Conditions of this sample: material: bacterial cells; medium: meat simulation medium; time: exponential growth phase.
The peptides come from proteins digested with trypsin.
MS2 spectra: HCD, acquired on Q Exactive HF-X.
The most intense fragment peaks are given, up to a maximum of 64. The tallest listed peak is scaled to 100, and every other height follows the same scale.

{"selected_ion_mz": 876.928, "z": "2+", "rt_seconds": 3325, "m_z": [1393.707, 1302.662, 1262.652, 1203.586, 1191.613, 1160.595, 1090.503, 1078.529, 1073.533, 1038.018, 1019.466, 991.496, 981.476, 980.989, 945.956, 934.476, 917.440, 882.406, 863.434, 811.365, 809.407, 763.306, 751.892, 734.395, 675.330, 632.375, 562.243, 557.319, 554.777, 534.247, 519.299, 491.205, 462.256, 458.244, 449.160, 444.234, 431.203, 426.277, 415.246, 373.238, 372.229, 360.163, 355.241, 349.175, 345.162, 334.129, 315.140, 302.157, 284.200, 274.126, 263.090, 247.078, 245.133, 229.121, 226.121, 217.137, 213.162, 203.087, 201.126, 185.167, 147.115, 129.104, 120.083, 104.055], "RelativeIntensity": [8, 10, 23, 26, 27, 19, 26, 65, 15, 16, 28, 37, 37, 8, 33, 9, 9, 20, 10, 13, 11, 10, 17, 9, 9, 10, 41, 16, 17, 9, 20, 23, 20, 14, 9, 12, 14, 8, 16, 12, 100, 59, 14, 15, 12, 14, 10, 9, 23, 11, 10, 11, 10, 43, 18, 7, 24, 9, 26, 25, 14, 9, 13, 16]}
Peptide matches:
* DIMMAISGAENTFPQK (99%)
Modified residues: none; Molecular formula: C75H121N19O25S2; Theoretical neutral mass: 1751.8222 Da; Share of listed intensity explained: 55%; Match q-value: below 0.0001; Order not shown by the fragments: D1-I2, N11-T12, P14-Q15
Identified fragments: 104.055 immonium M; 120.083 immonium F; 129.104 y1-H2O; 147.115 y1; 201.126 a2; 203.087 internal MA; 217.137 internal IM-CO; 226.121 internal PQ; 229.121 b2; 245.133 internal IM; 263.090 internal MM; 334.129 internal MMA; 360.163 b3; 372.229 y3; 491.205 b4; 519.299 y4; 534.247 a5; 562.243 b5; 675.330 b6; 734.395 y6; 863.434 y7; 917.440 y8-NH3; 934.476 y8; 991.496 y9; 1019.466 b10; 1078.529 y10; 1191.613 y11; 1262.652 y12; 1393.707 y13
Further peaks fit a co-eluting peptide: IVAAMALAGSENSLVLAHAAYDETGR/3 at m/z 877.46, with 213.162 b2; 284.200 b3; 355.241 b4; 557.319 b6; 811.365 y7; 882.406 y8; 1090.503 y10; 1203.586 y11; 1302.662 y12